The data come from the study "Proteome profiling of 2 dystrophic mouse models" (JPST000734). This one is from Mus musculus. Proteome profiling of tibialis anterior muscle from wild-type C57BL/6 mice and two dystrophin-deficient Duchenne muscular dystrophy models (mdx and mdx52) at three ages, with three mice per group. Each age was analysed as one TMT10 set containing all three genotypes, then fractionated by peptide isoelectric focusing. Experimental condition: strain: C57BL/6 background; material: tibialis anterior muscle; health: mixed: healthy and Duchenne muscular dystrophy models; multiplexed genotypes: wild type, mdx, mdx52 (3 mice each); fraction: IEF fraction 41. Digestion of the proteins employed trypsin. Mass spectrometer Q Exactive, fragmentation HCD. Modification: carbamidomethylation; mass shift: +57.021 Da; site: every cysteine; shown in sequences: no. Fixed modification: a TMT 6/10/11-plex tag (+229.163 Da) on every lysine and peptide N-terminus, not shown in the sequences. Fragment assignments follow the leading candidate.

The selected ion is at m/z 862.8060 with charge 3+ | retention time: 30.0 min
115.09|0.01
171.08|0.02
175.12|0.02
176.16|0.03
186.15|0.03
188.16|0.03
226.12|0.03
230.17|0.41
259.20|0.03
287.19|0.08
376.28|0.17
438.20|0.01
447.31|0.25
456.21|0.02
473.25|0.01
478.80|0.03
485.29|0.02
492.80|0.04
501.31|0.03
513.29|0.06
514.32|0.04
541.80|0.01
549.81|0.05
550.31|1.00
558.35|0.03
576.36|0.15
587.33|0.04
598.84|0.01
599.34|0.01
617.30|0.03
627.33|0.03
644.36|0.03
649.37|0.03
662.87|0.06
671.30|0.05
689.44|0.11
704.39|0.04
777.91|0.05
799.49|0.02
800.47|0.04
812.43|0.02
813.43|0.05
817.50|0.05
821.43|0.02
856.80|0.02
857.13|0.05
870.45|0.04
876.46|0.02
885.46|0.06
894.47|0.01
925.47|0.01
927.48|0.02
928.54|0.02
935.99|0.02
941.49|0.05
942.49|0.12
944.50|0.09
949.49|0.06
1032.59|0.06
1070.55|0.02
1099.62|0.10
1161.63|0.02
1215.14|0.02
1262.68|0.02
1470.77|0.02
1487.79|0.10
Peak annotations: 226.12 [PQ internal], 230.17 [intact tag], 259.20 [a1], 287.19 [b1], 376.28 [y1], 447.31 [y2], 456.21 [PQTE internal], 485.29 [a3], 492.80 [b5++], 513.29 [b3], 550.31 [b6++], 558.35 [y3-H2O], 576.36 [y3], 587.33 [NKD internal], 598.84 [b7++], 599.34 [a4], 627.33 [b4], 662.87 [b8++], 671.30 [PQTESQ internal], 689.44 [y4], 704.39 [b9-H2O++], 777.91 [b10++], 799.49 [y5-H2O], 800.47 [y5-NH3], 812.43 [b11-H2O++], 813.43 [PENKD internal], 817.50 [y5], 821.43 [b11++], 856.80 [p-H2O+++], 857.13 [p-NH3+++], 876.46 [b12-H2O++], 885.46 [b12++], 928.54 [y6-NH3], 949.49 [b13++], 1032.59 [y7], 1070.55 [b15++], 1099.62 [b6], 1161.63 [y8], 1262.68 [y9], 1470.77 [y11-NH3], 1487.79 [y11]
Interpretation: GPENKDPQTESQQLEAK
Match confidence: very high, 99%
Modifications: only the fixed ones; Monoisotopic mass: 2585.3905 Da; Mass error: +2.2 ppm; Intensity explained: 81%; Bonds covered: 15 of 16; Taxon: Mus musculus; Precursor neutral mass: 2585.396 Da; Residues whose order the peaks leave open: P2-E3